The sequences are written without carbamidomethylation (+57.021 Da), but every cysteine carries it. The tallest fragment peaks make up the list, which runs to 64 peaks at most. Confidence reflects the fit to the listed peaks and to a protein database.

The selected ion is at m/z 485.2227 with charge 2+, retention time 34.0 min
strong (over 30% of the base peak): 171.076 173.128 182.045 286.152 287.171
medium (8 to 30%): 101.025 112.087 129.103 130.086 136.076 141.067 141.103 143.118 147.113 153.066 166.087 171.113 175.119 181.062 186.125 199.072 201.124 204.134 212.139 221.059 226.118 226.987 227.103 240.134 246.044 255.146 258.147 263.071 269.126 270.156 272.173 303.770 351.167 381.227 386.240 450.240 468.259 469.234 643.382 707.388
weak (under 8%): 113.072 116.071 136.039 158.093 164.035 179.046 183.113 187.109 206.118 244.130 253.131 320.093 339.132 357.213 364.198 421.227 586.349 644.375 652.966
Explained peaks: 147.113 y1, 204.134 y2, 351.167 y3, 450.240 y4, 707.388 y7, 263.071 b2, 320.093 b3, 129.103 y1-18, 130.086 y1-17, 186.125 y2-18, 187.109 y2-17, 287.171 y3-64, 386.240 y4-64, 643.382 y7-64, 199.072 b2-64
First choice: DM[+15.9949]GTVVM[+15.9949]GK
P(correct): 0.90
Modifications: oxidation on M2 and oxidation on M7 | Molecular formula: C38H68N10O15S2 | Monoisotopic mass: 968.4307 Da | Precursor error: +0.1 ppm | From protein: Elongation factor 1 alpha-like factor (eRF3, P91944) | Taxon: Drosophila melanogaster | Order taken from the database: D1-M2, T4-V5

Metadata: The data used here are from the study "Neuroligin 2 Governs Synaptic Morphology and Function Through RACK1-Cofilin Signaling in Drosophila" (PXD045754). Sample source (organism): Drosophila melanogaster. Recorded for this sample: extract: affinity pull-down. Digestion protease: trypsin. Mass spectrometer: Q Exactive. Fragmentation method: HCD.